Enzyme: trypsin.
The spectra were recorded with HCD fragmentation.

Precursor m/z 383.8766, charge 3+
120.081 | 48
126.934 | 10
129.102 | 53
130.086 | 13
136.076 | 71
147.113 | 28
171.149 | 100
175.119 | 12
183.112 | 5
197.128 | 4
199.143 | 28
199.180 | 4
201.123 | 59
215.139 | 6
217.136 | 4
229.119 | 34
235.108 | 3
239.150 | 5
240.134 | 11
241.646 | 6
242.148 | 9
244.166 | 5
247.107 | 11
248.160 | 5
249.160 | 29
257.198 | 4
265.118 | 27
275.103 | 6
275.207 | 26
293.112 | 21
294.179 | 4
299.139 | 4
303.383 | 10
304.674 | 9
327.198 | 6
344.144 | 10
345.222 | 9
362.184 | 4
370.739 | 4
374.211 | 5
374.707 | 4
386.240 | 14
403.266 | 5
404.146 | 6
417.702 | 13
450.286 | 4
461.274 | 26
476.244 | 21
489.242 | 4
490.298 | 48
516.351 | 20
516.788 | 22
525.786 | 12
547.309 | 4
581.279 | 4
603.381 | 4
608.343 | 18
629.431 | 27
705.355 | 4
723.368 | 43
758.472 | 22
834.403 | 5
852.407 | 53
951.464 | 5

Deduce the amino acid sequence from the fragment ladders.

Precursor neutral mass is 1148.608 Da (m/z 383.8766, charge state 3+).

y-ion series, C-terminus onward, starting at 19.018 (water plus a proton):
y1 147.113: +128.095 = K
y2 275.207: +128.094 = K
y(n) 461.274: +186.067 = tentatively W, or A + D, or E + G, order unknown
y(n) 608.343: +147.069 = F
y(n) 723.368: +115.025 = D
y(n) 852.407: +129.039 = E
y(n) 951.464: +99.057 = V
From the final y ion to the whole peptide (MH+): 198.15 = maybe V + V

Together the steps give [gap 198.15]VEDF[gap 186.067]KK, with each open stretch written as its mass.

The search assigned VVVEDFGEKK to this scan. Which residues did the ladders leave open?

198.15: VV, 198.137 by calculation
186.067: GE, 186.064 by calculation
Whole peptide: calculated 1148.608 Da, measured 1148.608.

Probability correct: 0.99
Annotated peaks:
- 171.149: a2
- 201.123: internal VE-CO
- 852.407: y7
- 129.102: y1-H2O
- 120.081: F immonium
- 723.368: y6
- 229.119: internal VE
- 199.143: b2
- 147.113: y1
- 461.274: y4
- 275.207: y2
- 476.244: y8(2+)
- 608.343: y5
- 386.240: y3-H2O
- 130.086: y1-NH3
- 417.702: y7-H2O(2+)
- 525.786: y9(2+)
- 344.144: internal VED
- 304.674: y5(2+)
- 834.403: y7-H2O
- 951.464: y8
- 705.355: y6-H2O
- 362.184: y6(2+)
- 257.198: y2-H2O